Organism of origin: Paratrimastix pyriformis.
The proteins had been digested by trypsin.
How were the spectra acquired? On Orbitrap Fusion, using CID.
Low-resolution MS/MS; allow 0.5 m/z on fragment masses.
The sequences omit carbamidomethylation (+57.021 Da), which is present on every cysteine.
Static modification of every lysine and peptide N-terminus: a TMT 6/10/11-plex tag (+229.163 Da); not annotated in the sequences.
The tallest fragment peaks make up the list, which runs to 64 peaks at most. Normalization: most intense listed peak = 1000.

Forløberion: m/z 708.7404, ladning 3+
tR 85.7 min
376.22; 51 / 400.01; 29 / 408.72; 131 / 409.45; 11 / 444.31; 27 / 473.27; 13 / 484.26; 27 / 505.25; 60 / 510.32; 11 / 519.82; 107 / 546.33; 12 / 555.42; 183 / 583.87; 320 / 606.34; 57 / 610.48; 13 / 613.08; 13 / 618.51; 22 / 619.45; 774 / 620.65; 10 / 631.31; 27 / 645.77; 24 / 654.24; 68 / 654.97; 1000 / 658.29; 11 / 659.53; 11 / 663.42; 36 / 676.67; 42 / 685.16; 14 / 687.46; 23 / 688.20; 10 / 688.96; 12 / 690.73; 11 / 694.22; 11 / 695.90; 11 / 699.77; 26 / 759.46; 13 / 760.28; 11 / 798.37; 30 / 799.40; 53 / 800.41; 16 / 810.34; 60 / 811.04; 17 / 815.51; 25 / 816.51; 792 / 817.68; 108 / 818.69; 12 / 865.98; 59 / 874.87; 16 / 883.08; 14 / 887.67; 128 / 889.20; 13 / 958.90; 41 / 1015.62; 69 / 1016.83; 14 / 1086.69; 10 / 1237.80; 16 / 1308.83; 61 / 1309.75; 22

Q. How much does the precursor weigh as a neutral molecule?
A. The expression (m/z − 1.00728) × 3 evaluates to 2123.199 Da.

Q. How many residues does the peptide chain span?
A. Residue count: 19.

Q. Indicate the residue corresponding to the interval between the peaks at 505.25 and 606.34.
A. Difference 101.09, in line with threonine (T) (residue mass 101.05).

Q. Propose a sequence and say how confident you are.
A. {"ATASAPAPAAAGAAPLTEK": "99%"}

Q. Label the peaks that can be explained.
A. b14^2 654.97 | y5 816.51 | b13^2 619.45 | b12^2 583.87 | b11^2 555.42 | y5^2 408.72 | y6 887.67 | y5 13C 817.68 | b10^2 519.82 | y8 1015.62 | y2 505.25 | b18-18^2 865.98 | y3 606.34 | y1 376.22 | y12^2 663.42 | y5-18 798.37 | b9^2 484.26 | y6^2 444.31 | b5 631.31 | b14-18^2 645.77

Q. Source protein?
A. Uncharacterized protein (PAPYR_7483, A0ABQ8UD57), residues 1486 to 1504.